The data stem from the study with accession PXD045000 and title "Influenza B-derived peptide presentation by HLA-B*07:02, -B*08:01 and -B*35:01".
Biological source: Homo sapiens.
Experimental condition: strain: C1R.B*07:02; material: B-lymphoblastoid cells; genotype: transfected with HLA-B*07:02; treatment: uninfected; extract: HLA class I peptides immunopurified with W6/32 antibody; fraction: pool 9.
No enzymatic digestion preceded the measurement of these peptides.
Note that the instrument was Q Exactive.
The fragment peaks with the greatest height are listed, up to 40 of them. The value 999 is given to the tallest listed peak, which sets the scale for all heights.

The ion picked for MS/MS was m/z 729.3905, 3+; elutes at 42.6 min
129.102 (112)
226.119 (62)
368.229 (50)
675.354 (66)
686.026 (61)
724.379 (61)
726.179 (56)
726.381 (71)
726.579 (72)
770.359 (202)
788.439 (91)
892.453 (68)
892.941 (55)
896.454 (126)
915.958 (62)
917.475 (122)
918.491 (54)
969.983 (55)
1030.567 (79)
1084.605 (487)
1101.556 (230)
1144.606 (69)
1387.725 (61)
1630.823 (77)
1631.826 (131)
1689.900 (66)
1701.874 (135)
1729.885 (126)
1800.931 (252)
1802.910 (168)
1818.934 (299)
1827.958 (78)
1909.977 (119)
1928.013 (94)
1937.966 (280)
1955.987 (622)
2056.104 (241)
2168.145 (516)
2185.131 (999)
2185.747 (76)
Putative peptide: EPNPRVIELNKDENVAHVL
Conf.: uncertain
Measured neutral mass: 2185.150 Da
Identified fragments:
- 368.229: y3
- 675.354: b6-H2O
- 788.439: b7-H2O
- 896.454: y8
- 917.475: b8-H2O
- 969.983: b17-NH3 2+
- 1030.567: b9-H2O
- 1144.606: b10-H2O
- 1387.725: b12-H2O
- 1630.823: b14-H2O
- 1631.826: b14-NH3
- 1729.885: b15-H2O
- 1800.931: b16-H2O
- 1818.934: b16
- 1937.966: b17-H2O
- 1955.987: b17